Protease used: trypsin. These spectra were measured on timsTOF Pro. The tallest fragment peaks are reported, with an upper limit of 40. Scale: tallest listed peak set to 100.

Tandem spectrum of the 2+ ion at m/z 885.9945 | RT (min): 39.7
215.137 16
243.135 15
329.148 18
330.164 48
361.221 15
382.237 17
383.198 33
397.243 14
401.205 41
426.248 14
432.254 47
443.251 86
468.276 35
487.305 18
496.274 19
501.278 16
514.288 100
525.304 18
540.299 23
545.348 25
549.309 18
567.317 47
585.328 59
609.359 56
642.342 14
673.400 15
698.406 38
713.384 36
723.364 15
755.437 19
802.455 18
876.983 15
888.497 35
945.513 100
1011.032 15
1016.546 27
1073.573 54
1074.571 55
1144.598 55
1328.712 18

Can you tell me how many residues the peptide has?
It contains 19 residues.

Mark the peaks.
361.221 is y3, 432.254 is y4, 545.348 is y5, 673.400 is y7, 888.497 is y9, 945.513 is y10, 1016.546 is y11, 1073.573 is y12, 1144.598 is y13, 1328.712 is y15, 330.164 is b3, 443.251 is b4, 514.288 is b5, 698.406 is b7, 755.437 is b8, 496.274 is b5-H2O, 609.359 is b6-H2O, 876.983 is precursor-H2O^2, 215.137 is internal LE-CO, 243.135 is internal LE, 1074.571 is y12 isotope

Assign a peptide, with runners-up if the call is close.
1. SLELALAGAGSQGALASVR 99%

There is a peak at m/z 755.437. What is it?
Ion b8 is the peak at m/z 755.437: the first 8 residues (SLELALAG), charge 1+.

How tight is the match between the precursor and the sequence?
By calculation the m/z is 885.9891, which means an error of +6.1 ppm.

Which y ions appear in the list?
y3, y4, y5, y7, y9, y10, y11, y12, y13 and y15.

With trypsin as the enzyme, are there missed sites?
No missed sites.